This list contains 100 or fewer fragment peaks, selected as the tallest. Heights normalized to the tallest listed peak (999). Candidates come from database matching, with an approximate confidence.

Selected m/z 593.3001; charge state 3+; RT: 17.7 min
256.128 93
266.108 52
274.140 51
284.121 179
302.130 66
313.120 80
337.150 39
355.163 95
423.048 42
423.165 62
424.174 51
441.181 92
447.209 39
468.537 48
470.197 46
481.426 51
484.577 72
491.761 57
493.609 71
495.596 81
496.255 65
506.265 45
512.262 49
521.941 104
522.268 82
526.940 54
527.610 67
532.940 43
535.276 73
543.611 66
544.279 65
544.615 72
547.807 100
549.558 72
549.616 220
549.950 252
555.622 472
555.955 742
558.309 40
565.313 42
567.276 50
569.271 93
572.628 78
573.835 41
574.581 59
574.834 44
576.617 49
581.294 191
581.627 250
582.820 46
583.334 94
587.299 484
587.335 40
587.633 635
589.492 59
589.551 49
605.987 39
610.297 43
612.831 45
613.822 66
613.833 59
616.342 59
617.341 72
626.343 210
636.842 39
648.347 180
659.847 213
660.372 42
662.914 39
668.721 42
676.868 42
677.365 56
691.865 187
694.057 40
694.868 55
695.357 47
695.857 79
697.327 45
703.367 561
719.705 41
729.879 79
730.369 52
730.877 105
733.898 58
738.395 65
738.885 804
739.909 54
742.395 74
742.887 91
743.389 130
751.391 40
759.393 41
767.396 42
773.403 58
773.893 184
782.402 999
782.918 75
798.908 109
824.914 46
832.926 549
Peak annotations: 274.140 = a3 | 284.121 = b3-H2O | 302.130 = b3 | 313.120 = y2 | 355.163 = b4-H2O | 441.181 = y3 | 447.209 = b9-H2O++ | 547.807 = y9++ | 555.622 = y15+++ | 555.955 = y15+++ isotope | 569.271 = y4 | 587.299 = p-H2O+++ | 587.633 = p-NH3+++ | 616.342 = y10++ | 659.847 = y11++ | 703.367 = y12++ | 729.879 = y13-H2O++ | 730.369 = y13-NH3++ | 738.885 = y13++ | 773.403 = y14-H2O++ | 773.893 = y14-NH3++ | 782.402 = y14++ | 798.908 = b15++ | 832.926 = y15++
What it could be: {"[+42.0106]-ATSASSHLNKGIKQMY": "99%"}
PTMs: acetylation on the N-terminus
Calculated mass: 1776.8829 Da
Protein's organism: Mus musculus
Observed mass: 1776.878 Da

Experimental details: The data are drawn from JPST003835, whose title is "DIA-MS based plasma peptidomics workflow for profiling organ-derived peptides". Material from Mus musculus was analysed. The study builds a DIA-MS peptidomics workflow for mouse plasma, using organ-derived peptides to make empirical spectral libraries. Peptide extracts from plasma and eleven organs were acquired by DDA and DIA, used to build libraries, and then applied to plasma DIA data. Sample details: material: kidney; extract: endogenous peptide extract. No digest: the peptides were measured without adding a protease. What were the spectra measured on? timsTOF HT.